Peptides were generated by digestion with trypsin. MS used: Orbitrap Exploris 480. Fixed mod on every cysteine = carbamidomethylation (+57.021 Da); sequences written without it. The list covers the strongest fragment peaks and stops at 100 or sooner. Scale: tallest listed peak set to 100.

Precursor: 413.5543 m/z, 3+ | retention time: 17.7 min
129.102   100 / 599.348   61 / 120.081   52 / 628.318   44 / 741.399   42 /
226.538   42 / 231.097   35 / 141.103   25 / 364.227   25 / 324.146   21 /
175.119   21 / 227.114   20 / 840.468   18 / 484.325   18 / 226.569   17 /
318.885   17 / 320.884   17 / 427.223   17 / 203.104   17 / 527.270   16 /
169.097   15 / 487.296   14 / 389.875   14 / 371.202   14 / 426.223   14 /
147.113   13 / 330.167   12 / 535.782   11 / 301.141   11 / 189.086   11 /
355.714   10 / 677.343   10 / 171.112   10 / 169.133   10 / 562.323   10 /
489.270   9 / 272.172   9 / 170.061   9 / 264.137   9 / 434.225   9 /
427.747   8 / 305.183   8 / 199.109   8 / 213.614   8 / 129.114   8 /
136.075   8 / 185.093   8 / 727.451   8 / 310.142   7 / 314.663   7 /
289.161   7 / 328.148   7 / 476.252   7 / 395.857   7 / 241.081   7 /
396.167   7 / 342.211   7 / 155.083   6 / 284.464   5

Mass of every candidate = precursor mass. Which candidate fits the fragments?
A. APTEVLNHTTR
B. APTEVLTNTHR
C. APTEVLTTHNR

Choose C, APTEVLTTHNR.

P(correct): 99%
Ions assigned:
175.119	y1
289.161	y2
426.223	y3
213.614	y3(2+)
527.270	y4
264.137	y4(2+)
628.318	y5
314.663	y5(2+)
741.399	y6
371.202	y6(2+)
840.468	y7
535.782	y9(2+)
389.875	y10(3+)
169.097	b2
476.252	y8-H2O(2+)
141.103	a2
310.142	int(PTE-H2O)
328.148	int(PTE)
330.167	int(TEV)
129.114	R immonium